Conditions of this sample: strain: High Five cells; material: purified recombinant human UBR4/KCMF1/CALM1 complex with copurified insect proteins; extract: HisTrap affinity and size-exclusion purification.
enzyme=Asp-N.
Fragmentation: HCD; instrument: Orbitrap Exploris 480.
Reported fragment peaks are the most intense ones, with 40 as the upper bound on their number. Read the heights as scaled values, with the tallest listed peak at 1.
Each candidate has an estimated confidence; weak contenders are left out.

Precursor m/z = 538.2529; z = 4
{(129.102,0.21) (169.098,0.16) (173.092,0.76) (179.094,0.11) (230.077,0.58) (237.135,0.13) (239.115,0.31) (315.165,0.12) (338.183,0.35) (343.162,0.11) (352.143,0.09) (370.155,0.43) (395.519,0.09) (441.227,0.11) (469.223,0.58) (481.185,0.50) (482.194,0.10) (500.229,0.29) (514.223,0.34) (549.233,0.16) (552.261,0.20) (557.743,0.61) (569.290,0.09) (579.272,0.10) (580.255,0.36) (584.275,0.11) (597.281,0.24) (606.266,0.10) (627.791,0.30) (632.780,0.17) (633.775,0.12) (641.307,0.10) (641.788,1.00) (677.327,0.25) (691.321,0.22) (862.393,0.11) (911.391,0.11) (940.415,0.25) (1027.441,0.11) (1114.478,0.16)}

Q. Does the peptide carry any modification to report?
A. Yes (carbamidomethylation on C6).

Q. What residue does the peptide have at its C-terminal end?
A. The residue is glycine (G).

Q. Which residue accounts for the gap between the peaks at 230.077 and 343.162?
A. The peaks are 113.085 apart, matching leucine or isoleucine (L/I) with residue mass 113.084.

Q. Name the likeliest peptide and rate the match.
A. DNLKMC[+57.0215]QHSPAVQMTHVPG
Probability: 99%

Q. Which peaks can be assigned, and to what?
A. 173.09 (y2+ +PG), 641.31 (y6+), 230.08 (b2+ +DN), 343.16 (b3+ +L), 1027.44 (b8+), 514.22 (b8++), 1114.48 (b9+ +S), 557.74 (b9++), 606.27 (b10++ +P), 641.79 (b11++ +A), 691.32 (b12++ +V), 549.23 (b9-NH3++), 632.78 (b11-H2O++), 862.39 (b15-H2O++), 315.17 (a3+), 169.10 (internal PA), 237.14 (internal HV), 239.12 (internal TH), 338.18 (internal THV), 352.14 (internal MTH-H2O), 370.16 (internal MTH), 469.22 (internal MTHV)